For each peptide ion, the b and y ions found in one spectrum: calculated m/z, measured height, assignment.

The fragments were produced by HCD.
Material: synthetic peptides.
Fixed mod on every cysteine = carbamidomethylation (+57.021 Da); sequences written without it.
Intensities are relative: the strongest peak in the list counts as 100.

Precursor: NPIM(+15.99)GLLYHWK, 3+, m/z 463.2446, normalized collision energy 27
{1063.539, 7} [y8+]
{916.504, 17} [y7+]
{859.482, 2} [y6+]
{755.412, 2} [b7+]
{746.398, 45} [y5+]
{642.328, 13} [b6+]
{637.342, 40} [y10++]
{633.314, 69} [y4+]
{588.815, 30} [y9++]
{532.273, 100} [y8++]
{529.244, 15} [b5+]
{472.222, 2} [b4+]
{470.251, 31} [y3+]
{458.756, 28} [y7++]
{430.245, 7} [y6++]
{373.703, 22} [y5++]
{333.192, 31} [y2+]
{325.187, 7} [b3+]
{317.161, 15} [y4++]
{235.629, 7} [y3++]
{212.103, 9} [b2+]
{147.113, 20} [y1+]

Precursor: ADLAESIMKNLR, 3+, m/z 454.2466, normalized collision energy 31
{1061.577, 9} [y9+]
{990.540, 15} [y8+]
{861.497, 34} [y7+]
{774.465, 17} [y6+]
{661.381, 49} [y5+]
{645.348, 27} [y11++]
{587.834, 54} [y10++]
{531.292, 100} [y9++]
{530.341, 29} [y4+]
{495.774, 43} [y8++]
{431.252, 46} [y7++]
{402.246, 15} [y3+]
{387.736, 7} [y6++]
{331.194, 6} [y5++]
{300.155, 11} [b3+]
{288.203, 6} [y2+]
{265.674, 1} [y4++]
{187.071, 27} [b2+]
{175.119, 22} [y1+]

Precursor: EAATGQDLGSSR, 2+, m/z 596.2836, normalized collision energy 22
{991.480, 20} [y10+]
{920.443, 43} [y9+]
{819.396, 100} [y8+]
{762.374, 21} [y7+]
{634.315, 36} [y6+]
{519.289, 14} [y5+]
{496.244, 26} [y10++]
{460.725, 23} [y9++]
{406.204, 41} [y4+]
{373.172, 22} [b4+]
{349.183, 10} [y3+]
{272.124, 14} [b3+]
{262.151, 5} [y2+]
{201.087, 11} [b2+]
{175.119, 6} [y1+]

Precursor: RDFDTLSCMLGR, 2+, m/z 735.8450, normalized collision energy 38
{1314.582, 30} [y11+]
{1296.571, 12} [b11+]
{1239.550, 6} [b10+]
{1199.555, 31} [y10+]
{1126.466, 19} [b9+]
{1052.486, 17} [y9+]
{995.425, 28} [b8+]
{937.459, 100} [y8+]
{836.412, 25} [y7+]
{835.394, 14} [b7+]
{748.362, 16} [b6+]
{723.328, 22} [y6+]
{636.296, 14} [y5+]
{635.278, 21} [b5+]
{534.231, 94} [b4+]
{476.265, 11} [y4+]
{419.204, 8} [b3+]
{418.201, 3} [b7++]
{374.685, 5} [b6++]
{345.224, 9} [y3+]
{272.135, 30} [b2+]
{232.140, 10} [y2+]
{175.119, 70} [y1+]

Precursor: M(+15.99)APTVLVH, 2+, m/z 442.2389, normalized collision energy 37
{665.398, 4} [y6+]
{568.345, 5} [y5+]
{467.298, 4} [y4+]
{368.229, 6} [y3+]
{333.203, 4} [y6++]
{255.145, 16} [y2+]
{219.080, 7} [b2+]
{156.077, 100} [y1+]

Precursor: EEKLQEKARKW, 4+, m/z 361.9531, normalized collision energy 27
{817.468, 4} [y6+]
{688.425, 8} [y5+]
{560.330, 44} [y4+]
{529.809, 28} [y8++]
{489.293, 12} [y3+]
{478.756, 8} [b8++]
{473.267, 28} [y7++]
{443.237, 4} [b7++]
{439.254, 8} [y10+++]
{414.238, 100} [b10+++]
{409.238, 72} [y6++]
{396.240, 28} [y9+++]
{371.540, 4} [b9+++]
{353.542, 20} [y8+++]
{344.716, 28} [y5++]
{333.192, 8} [y2+]
{280.669, 12} [y4++]
{205.097, 16} [y1+]